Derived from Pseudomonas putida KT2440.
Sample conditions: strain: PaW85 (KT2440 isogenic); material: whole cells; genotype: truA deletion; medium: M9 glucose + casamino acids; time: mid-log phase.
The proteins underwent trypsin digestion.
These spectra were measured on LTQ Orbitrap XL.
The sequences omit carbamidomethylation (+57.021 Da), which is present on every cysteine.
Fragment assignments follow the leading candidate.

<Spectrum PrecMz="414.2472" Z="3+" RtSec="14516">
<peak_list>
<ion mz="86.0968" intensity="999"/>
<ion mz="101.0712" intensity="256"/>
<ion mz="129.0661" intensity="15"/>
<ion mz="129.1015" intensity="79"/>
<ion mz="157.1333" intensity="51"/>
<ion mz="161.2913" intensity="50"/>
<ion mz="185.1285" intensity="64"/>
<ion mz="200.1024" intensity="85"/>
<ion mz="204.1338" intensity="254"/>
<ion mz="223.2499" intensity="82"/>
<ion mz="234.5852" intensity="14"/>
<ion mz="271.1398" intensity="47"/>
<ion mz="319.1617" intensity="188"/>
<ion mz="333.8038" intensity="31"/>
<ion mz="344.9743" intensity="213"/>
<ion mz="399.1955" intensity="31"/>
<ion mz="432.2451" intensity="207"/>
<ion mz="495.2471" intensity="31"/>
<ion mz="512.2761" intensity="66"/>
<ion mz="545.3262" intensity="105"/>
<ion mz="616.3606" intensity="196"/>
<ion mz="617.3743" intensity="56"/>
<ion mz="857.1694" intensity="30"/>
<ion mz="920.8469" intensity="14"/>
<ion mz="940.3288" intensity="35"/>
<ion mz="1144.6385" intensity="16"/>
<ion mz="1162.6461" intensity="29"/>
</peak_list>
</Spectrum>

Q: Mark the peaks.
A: [(204.1338, "y2"), (319.1617, "y3"), (432.2451, "y4"), (545.3262, "y5"), (616.3606, "y6"), (129.0661, "b2"), (200.1024, "b3"), (399.1955, "b5"), (512.2761, "b6"), (129.1015, "y1-H2O"), (495.2471, "b6-NH3"), (101.0712, "a2"), (157.1333, "int. AL-CO"), (185.1285, "int. AL"), (271.1398, "int. AAQ"), (86.0968, "imm L/I")]

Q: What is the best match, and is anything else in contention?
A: GAAQALLALLDGK (99%)

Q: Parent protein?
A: Transcriptional regulator, LacI family (PP_3415, Q88HE5), residues 308 to 320.

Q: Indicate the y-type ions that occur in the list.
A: y2, y3, y4, y5 and y6.